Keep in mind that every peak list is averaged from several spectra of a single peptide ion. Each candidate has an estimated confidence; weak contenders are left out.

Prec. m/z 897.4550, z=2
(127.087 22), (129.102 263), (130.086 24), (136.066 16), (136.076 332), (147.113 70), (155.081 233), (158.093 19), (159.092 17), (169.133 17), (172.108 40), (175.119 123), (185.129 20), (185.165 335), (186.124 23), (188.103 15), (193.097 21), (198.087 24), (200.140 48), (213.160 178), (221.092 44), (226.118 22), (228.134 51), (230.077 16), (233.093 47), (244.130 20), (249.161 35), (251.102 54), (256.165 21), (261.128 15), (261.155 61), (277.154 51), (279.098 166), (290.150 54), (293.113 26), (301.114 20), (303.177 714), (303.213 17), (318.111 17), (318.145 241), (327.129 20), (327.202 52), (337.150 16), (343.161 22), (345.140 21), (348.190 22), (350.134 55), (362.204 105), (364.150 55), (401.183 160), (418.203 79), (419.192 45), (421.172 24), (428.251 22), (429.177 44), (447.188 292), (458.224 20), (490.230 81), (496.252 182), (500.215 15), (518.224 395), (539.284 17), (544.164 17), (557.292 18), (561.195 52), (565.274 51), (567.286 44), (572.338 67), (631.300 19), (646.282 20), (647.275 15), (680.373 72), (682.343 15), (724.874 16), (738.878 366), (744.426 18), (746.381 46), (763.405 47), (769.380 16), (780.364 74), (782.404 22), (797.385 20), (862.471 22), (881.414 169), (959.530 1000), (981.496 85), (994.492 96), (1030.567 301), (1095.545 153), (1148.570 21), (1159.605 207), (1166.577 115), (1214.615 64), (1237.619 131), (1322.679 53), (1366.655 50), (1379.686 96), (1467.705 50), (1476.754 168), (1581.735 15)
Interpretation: VLNTEAATLTSQFN[Deamidated]QR [99%]
Formula: C76H124N22O28
Calculated monoisotopic mass: 1792.8955 Da
Cleavages seen: 13 of 15
Protein: Dipeptidyl carboxypeptidase (dcp, P24171)
Protein's organism: Escherichia coli
Annotation:
  158.093 y1-NH3
  175.119 y1
  185.165 a2
  213.160 b2
  226.118 AAT-H2O internal
  244.130 AAT internal
  303.177 y2
  327.129 NTE-H2O internal
  327.202 b3
  345.140 NTE internal
  401.183 y3-NH3
  418.203 y3
  428.251 b4
  458.224 LNTE internal
  539.284 b5-H2O
  557.292 b5
  565.274 y4
  682.343 b7-NH3
  780.364 y6
  782.404 b8-H2O
  881.414 y7
  994.492 y8
  1095.545 y9
  1148.570 y10-H2O
  1166.577 y10
  1237.619 y11
  1366.655 y12
  1467.705 y13
  1581.735 y14

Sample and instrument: Source species: Escherichia coli. Ion dissociation was performed by HCD.